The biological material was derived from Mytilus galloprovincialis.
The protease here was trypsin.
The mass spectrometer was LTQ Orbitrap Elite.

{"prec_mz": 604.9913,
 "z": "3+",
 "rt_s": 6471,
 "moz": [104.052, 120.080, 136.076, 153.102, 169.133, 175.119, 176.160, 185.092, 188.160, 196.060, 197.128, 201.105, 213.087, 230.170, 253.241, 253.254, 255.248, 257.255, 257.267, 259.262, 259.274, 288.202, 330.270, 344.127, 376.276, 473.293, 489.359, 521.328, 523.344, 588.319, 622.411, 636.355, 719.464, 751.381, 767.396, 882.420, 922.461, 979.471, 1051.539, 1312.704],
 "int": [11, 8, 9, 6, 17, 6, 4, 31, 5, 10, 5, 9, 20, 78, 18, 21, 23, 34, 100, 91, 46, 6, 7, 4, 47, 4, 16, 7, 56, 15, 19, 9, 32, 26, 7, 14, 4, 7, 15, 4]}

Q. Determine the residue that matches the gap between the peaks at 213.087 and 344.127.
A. The gap amounts to 131.040; the matching residue is methionine (M) at residue mass 131.040.

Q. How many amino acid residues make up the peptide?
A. A total of 11 residues.

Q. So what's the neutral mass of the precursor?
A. 1811.952 Da, the result of (m/z minus 1.00728) times 3.

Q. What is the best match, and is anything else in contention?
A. DPMYK[+229.1629]DDPVFK[+229.1629], 99%

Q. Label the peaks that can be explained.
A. 104.05 Imm-M, 120.08 Imm-F, 136.08 Imm-Y, 185.09 a2, 213.09 b2, 230.17 cleaved tag, 344.13 b3, 376.28 y1, 523.34 y2, 588.32 int. K[+229.1629]DD, 622.41 y3, 636.36 int. YK[+229.1629]D, 719.46 y4, 751.38 int. YK[+229.1629]DD, 767.40 int. MYK[+229.1629]D, 979.47 b6

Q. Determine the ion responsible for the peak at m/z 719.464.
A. The identity of the m/z 719.464 peak is y4: the last 4 residues (PVFK), charge 1+.